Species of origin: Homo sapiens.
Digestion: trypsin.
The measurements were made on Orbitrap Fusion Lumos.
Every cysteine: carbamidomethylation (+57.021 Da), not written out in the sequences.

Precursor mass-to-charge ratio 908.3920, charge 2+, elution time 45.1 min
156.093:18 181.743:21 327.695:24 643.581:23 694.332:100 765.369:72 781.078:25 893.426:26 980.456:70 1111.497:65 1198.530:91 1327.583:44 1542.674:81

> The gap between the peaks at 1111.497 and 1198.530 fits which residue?
Gap 87.033: serine (S), residue mass 87.032.

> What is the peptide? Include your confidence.
LCGGTESMSQAPYCVR
Match confidence: firm

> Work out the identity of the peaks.
694.332 y5
765.369 y6
893.426 y7
980.456 y8
1111.497 y9
1198.530 y10
1327.583 y11
1542.674 y14

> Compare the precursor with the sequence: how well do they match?
That is an error of -3.0 ppm, since the calculated m/z is 908.3948.